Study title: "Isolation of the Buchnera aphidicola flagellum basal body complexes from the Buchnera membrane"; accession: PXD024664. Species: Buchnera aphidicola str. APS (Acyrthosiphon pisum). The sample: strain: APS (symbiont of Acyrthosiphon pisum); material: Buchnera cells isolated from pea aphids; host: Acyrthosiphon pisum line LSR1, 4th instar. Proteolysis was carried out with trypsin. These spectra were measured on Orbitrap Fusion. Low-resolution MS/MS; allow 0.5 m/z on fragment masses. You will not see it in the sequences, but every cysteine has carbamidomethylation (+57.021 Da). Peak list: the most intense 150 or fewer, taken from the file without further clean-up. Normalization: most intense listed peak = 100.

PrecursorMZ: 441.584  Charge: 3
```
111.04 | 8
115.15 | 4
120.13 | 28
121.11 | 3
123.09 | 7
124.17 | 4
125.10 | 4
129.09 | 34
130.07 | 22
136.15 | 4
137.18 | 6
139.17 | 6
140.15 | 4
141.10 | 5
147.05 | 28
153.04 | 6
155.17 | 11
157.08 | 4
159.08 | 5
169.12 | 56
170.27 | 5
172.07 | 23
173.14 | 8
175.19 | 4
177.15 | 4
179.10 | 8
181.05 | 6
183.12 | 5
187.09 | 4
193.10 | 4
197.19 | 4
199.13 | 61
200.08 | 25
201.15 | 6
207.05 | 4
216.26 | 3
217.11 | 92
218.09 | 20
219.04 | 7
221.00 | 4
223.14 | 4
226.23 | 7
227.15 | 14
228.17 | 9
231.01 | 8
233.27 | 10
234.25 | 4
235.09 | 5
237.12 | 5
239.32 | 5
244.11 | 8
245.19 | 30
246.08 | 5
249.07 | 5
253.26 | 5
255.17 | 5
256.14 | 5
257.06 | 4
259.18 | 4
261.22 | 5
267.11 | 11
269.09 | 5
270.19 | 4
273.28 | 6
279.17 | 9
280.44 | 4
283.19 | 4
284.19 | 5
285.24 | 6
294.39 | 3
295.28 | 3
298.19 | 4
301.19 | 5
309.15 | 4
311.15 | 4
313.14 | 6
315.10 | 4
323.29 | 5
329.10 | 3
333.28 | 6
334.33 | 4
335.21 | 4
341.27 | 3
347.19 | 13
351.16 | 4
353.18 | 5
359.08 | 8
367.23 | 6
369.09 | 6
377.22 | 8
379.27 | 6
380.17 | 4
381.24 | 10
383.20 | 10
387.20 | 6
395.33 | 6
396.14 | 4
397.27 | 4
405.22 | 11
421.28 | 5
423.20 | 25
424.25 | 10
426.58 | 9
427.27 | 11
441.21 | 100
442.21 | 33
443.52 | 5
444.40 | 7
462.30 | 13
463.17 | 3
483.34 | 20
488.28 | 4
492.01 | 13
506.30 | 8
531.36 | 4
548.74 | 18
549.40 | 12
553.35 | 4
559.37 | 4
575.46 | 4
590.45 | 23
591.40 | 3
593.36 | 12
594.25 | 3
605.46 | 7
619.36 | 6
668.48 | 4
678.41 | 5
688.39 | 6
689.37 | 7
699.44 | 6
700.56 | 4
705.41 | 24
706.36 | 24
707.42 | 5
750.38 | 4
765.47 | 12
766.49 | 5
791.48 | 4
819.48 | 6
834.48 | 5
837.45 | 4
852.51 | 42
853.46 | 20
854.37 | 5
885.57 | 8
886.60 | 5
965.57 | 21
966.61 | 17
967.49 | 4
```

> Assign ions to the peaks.
ion	m/z
y1	147.05
y3	347.19
y4	462.30
y5	590.45
y6	705.41
y7	852.51
y8	965.57
y8++	483.34
y9++	548.74
b2	227.15
y1-H2O	129.09
a2	199.13
F immonium	120.13
y4 13C	463.17
y5 13C	591.40
y7 13C	853.46

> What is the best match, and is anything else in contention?
ILMLFDKDSIK
Posterior probability: 0.99

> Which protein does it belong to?
Large ribosomal subunit protein bL21 (rplU, P57467), residues 38 to 48.

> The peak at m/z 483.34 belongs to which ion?
Assignment for m/z 483.34: y8++, i.e. the last 8 residues (LFDKDSIK), charge 2+.

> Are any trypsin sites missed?
1: after K7.

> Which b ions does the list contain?
b2.